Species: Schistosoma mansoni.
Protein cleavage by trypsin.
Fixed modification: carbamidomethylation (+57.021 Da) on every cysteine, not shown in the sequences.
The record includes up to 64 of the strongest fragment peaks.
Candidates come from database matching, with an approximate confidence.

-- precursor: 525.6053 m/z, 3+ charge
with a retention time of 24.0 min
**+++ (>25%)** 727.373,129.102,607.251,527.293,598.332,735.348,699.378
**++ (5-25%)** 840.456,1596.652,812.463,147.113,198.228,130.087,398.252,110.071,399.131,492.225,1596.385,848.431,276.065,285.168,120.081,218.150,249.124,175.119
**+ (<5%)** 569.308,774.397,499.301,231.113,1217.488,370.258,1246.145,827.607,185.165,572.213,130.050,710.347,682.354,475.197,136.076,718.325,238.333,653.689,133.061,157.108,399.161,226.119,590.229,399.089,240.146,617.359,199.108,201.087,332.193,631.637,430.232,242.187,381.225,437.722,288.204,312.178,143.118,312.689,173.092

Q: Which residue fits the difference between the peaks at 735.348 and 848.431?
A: The residue matching the gap of 113.083 is leucine or isoleucine (L/I), residue mass 113.084.

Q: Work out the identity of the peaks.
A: 147.11 -> y1; 218.15 -> y2; 332.19 -> y3; 492.23 -> y4; 607.25 -> y5; 735.35 -> y6; 848.43 -> y7; 285.17 -> b2; 398.25 -> b3; 527.29 -> b4; 598.33 -> b5; 727.37 -> b6; 840.46 -> b7; 129.10 -> y1-H2O; 130.09 -> y1-NH3; 475.20 -> y4-NH3; 590.23 -> y5-NH3; 718.33 -> y6-NH3; 381.23 -> b3-NH3; 710.35 -> b6-NH3; 370.26 -> a3; 499.30 -> a4; 699.38 -> a6; 812.46 -> a7; 173.09 -> internal EA-CO; 201.09 -> internal EA; 242.19 -> internal LK; 276.07 -> internal DC

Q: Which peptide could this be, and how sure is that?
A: RQLEAELKDCNAK (confident, 99%)

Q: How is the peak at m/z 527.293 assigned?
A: The ion observed at m/z 527.293 is b4. It represents the first 4 residues (RQLE), charge 1+.

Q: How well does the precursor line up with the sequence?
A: Calculated m/z: 525.6034; error: +3.7 ppm.

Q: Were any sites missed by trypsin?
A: 2, on the C-terminal side of R1 and K8.